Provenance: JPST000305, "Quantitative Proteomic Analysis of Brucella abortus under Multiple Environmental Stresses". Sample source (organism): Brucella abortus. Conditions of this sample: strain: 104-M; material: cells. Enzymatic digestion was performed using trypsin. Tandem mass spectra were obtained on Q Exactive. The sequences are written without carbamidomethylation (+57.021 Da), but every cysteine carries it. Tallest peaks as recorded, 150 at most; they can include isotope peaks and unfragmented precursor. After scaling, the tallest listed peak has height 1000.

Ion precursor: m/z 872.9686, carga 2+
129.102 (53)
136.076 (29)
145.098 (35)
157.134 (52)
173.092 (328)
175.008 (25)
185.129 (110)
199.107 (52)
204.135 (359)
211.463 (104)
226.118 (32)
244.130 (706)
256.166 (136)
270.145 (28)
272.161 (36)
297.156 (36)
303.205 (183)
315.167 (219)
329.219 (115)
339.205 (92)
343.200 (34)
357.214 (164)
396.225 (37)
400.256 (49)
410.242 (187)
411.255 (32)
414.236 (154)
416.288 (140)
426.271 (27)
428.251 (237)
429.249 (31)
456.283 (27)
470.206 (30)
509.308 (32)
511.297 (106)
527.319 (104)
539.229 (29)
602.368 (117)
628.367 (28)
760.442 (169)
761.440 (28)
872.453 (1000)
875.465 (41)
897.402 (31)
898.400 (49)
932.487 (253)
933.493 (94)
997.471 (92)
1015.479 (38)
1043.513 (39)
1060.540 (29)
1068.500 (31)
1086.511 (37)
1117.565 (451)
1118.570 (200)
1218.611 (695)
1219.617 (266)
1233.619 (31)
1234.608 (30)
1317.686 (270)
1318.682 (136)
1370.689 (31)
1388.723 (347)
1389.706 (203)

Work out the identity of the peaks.
204.14 y2+ +GK, 303.21 y3+ +V, 416.29 y4+ +L, 602.37 y5+ +W, 760.44 y7+ +GT, 875.47 y8+ +D, 932.49 y9+ +G, 1060.54 y10+ +Q, 1117.57 y11+ +G, 1218.61 y12+ +T, 1317.69 y13+ +V, 1388.72 y14+ +A, 173.09 b2+ +TA, 244.13 b3+ +A, 357.21 b4+ +I, 428.25 b5+ +A, 527.32 b6+ +V, 628.37 b7+ +T, 129.10 y1-H2O+, 1043.51 y10-NH3+, 226.12 b3-H2O+, 339.21 b4-H2O+, 410.24 b5-H2O+, 509.31 b6-H2O+, 145.10 a2+, 329.22 a4+, 400.26 a5+, 157.13 AI-CO internal, 185.13 AI internal, 256.17 AAI internal, 272.16 AVT internal, 761.44 y7+ 13C, 933.49 y9+ 13C, 1118.57 y11+ 13C, 1219.62 y12+ 13C, 1318.68 y13+ 13C

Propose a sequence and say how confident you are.
TAAIAVTGQGDGTWLVGK - 0.99